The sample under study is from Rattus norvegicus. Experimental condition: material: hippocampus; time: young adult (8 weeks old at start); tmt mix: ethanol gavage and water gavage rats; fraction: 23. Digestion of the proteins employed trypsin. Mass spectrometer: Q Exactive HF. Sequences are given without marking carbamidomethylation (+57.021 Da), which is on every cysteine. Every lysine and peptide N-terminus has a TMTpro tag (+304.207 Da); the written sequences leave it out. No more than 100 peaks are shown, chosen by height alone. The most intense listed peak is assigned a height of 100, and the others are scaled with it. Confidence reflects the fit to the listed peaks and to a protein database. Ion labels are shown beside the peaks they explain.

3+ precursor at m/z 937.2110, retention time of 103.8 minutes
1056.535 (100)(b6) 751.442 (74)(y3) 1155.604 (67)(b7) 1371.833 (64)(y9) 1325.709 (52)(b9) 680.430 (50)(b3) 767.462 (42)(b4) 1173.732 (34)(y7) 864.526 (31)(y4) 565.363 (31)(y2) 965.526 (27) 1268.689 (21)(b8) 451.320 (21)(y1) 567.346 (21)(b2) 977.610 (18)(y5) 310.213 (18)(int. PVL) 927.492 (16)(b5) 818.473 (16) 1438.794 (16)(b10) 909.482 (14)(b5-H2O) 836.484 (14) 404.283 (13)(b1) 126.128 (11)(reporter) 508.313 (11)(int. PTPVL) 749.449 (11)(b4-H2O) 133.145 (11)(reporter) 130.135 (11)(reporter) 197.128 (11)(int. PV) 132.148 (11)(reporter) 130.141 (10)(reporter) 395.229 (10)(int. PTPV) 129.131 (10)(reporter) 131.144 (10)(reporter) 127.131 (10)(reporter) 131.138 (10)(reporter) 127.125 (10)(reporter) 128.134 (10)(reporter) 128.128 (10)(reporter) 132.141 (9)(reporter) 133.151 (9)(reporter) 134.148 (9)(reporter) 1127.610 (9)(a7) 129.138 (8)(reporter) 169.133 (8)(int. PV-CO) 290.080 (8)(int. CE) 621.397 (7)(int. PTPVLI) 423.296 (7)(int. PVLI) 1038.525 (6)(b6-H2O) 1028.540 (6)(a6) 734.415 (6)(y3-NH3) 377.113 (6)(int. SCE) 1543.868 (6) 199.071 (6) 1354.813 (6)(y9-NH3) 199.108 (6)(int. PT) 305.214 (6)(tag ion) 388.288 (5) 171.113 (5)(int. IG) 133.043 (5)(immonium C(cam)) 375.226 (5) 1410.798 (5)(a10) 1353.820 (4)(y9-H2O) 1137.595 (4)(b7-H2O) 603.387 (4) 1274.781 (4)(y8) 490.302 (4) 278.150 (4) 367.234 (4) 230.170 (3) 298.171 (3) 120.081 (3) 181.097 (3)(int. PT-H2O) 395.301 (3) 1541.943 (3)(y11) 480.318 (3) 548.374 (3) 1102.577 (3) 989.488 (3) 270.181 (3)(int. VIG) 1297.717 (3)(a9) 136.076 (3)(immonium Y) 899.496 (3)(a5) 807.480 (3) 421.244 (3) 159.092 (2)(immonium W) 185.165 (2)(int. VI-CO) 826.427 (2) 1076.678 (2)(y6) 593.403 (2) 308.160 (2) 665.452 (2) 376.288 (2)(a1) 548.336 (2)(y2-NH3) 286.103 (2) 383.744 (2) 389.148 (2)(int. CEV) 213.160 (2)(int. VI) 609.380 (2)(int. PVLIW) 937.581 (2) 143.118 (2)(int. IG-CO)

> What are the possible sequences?
VYLSCEVIGIPTPVLIWNK (99%)